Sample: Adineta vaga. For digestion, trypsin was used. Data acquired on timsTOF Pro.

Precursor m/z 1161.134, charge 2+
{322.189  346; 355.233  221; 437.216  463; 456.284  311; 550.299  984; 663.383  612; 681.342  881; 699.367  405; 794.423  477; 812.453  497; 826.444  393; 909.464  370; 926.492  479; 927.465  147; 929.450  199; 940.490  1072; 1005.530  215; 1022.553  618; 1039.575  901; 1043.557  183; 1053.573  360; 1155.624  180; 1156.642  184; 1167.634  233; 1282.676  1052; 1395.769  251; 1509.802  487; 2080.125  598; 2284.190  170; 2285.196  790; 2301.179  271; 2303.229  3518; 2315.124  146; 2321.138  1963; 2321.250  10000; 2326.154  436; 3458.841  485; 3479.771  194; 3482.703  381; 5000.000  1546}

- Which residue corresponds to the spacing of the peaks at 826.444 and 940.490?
  The residue mass of asparagine (N) is 114.043, which matches the gap of 114.046.

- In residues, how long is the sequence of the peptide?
  Its length is 19 residues.

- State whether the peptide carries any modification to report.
  The answer is no.

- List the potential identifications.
  QLLTNELNIQTINYILDFR - 0.99

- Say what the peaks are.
  precursor (2321.250), y7 (940.490), y10 (1282.676), y4 (550.299), b9 (1039.575), b9-NH3 (1022.553), y5 (663.383), y17 (2080.125), b7 (812.453), y12 (1509.802), b8 (926.492), y3 (437.216), b6 (699.367), y6 (826.444), b8-NH3 (909.464), y8 (1053.573), y2 (322.189), b4 (456.284), y11 (1395.769), b10 (1167.634), b3 (355.233)

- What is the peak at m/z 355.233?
  Peak m/z 355.233 -> b3: the first 3 residues (QLL), charge 1+.

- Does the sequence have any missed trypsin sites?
  No missed cleavages.